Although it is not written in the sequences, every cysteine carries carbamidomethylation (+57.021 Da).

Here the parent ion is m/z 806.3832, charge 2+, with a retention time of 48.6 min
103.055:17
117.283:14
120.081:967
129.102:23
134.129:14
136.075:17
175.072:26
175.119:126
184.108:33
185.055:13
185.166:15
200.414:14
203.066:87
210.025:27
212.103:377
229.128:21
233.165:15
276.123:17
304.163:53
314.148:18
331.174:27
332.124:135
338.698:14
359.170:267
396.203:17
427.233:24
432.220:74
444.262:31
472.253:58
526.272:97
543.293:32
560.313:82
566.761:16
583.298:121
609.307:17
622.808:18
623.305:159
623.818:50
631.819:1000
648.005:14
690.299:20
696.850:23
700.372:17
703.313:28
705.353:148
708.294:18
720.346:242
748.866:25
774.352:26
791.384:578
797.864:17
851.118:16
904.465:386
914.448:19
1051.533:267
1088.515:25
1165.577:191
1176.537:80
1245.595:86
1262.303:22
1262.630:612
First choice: DSFPNFLACKQER [0.99]
Modifications: only the fixed ones
Chemical formula: C70H106N20O22S
Explained intensity: 91%
Bond coverage: 12 of 12
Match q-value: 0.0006
Taxon: Homo sapiens
Stretches of unproven order: none
Fragment ions:
m/z 175.119: y1+
m/z 304.163: y2+
m/z 432.220: y3+
m/z 560.313: y4+
m/z 720.346: y5+
m/z 791.384: y6+
m/z 904.465: y7+
m/z 1051.533: y8+
m/z 526.272: y8++
m/z 1165.577: y9+
m/z 583.298: y9++
m/z 1262.630: y10+
m/z 631.819: y10++
m/z 705.353: y11++
m/z 748.866: y12++
m/z 203.066: b2+
m/z 708.294: b6+
m/z 543.293: y4-NH3+
m/z 703.313: y5-NH3+
m/z 774.352: y6-NH3+
m/z 1245.595: y10-NH3+
m/z 622.808: y10-H2O++
m/z 623.305: y10-NH3++
m/z 185.055: b2-H2O+
m/z 332.124: b3-H2O+
m/z 175.072: a2+
m/z 797.864: parent-NH3++
m/z 184.108: int(PN-CO)
m/z 212.103: int(PN)
m/z 359.170: int(FPN)
m/z 472.253: int(PNFL)
m/z 120.081: immonium F

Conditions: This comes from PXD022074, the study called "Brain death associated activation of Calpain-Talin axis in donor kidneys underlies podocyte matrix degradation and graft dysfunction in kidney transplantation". The sample was prepared from Homo sapiens. Experimental condition: run type: fraction series; material: kidney cortex biopsy, pooled; fraction: gel slice 21. Peptides were produced with trypsin as the protease. The mass spectrometer was Q Exactive HF.